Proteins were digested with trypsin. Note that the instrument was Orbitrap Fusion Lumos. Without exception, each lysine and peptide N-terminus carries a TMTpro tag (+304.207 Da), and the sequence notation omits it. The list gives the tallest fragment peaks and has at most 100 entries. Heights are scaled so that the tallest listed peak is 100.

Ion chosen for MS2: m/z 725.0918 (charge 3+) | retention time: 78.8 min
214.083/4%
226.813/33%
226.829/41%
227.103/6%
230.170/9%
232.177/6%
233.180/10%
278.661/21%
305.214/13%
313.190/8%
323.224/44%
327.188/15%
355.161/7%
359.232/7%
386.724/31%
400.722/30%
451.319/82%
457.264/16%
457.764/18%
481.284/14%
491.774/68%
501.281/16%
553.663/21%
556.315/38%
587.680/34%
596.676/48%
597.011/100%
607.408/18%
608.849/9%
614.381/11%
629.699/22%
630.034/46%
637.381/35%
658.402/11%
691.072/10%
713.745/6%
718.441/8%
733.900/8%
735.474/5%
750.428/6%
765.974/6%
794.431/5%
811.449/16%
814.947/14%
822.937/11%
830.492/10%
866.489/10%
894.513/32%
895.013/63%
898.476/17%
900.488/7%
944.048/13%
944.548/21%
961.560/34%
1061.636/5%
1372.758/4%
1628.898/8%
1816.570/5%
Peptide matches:
* HNPFLSLVPEQGVK (confidence 99%)
Modified residues: only the fixed ones
Molecular formula: C88[13C]14H163N21[15N]4O26
Theoretical neutral mass: 2172.2552 Da
Observed mass: 2172.254 Da
Residues the ladder does not order: H1-N2, S6-V8, P9-E10, G12-V13
Fragment ions: 278.661 [b2^2] | 305.214 [cleaved tag] | 327.188 [b3^2] | 355.161 [internal-PEQ] | 400.722 [b4^2] | 451.319 [y1] | 457.264 [b5^2] | 457.764 [b5^2 isotope] | 481.284 [y6^2] | 491.774 [b6-H2O^2] | 556.315 [b2] | 607.408 [y3] | 718.441 [y4-NH3] | 735.474 [y4] | 961.560 [y6]